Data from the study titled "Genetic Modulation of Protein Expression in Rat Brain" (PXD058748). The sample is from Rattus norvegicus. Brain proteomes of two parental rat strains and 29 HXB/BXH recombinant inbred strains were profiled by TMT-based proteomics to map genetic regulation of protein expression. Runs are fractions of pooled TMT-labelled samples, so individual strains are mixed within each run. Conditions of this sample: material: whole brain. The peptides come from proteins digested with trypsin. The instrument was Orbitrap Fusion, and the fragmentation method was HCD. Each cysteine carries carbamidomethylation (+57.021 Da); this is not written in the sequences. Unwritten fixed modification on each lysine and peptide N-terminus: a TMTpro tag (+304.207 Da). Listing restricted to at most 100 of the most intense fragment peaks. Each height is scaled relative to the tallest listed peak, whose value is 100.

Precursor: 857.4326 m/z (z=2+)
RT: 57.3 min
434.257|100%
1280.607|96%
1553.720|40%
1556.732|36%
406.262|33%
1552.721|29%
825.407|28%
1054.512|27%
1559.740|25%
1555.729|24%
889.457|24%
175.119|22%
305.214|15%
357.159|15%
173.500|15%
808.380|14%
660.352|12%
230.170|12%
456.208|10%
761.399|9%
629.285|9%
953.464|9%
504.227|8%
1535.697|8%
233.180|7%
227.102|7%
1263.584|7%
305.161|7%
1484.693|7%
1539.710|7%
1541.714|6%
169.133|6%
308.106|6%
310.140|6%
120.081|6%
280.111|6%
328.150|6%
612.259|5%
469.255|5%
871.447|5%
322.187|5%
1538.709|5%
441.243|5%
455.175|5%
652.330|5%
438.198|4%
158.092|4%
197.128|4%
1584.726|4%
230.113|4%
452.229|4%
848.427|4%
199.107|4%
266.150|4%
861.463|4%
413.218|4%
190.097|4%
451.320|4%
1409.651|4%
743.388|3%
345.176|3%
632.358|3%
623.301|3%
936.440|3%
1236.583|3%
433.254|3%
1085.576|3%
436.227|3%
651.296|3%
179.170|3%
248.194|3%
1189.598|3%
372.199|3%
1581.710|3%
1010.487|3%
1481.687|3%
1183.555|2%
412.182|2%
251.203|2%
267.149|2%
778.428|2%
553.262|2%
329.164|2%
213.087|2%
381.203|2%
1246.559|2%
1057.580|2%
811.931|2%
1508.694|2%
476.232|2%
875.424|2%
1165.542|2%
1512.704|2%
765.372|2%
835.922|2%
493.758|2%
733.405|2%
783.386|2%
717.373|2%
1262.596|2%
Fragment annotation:
y1 +R	175.119
y2 +F	322.187
y3 +F	469.255
y4 +C	629.285
y6 +PV	825.407
y7 +Q	953.464
y8 +T	1054.512
y9 +E	1183.555
y10 +P	1280.607
b1 +E	434.257
b3 +PE	660.352
b4 +T	761.399
b5 +Q	889.457
b7 +PV	1085.576
y1-NH3	158.092
y2-NH3	305.161
y3-NH3	452.229
y4-NH3	612.259
y6-NH3	808.380
y7-NH3	936.440
y9-H2O	1165.542
y10-H2O	1262.596
y10-NH3	1263.584
b4-H2O	743.388
b5-H2O	871.447
a1	406.262
a3	632.358
a4	733.405
a5	861.463
a7	1057.580
p-H2O++	848.427
int PV-CO	169.133
int PV	197.128
int PE-CO	199.107
int PE	227.102
int TQ	230.113
int CF-CO	280.111
int CF	308.106
int PET-H2O	310.140
int PET	328.150
int PVC	357.159
int CFF	455.175
int PETQ	456.208
int PVCF	504.227
int PETQP	553.262
int PVCFF	651.296
int PETQPV	652.330
immonium F	120.081
intact tag	305.214
Putative peptide: EPETQPVCFFR
Posterior probability: 99%
Could also be: none close
PTMs: only the fixed ones
Formula: C71[13C]7H117N17[15N]2O22S
Calculated monoisotopic mass: 1712.8517 Da
Intensity explained: 64%
Bond coverage: 9 of 10
Protein: Intercellular adhesion molecule 5 (Icam5, D4A435)
Position in protein: 92-102
Species: Rattus norvegicus
Observed mass: 1712.851 Da
Residues whose order the peaks leave open: P6-V7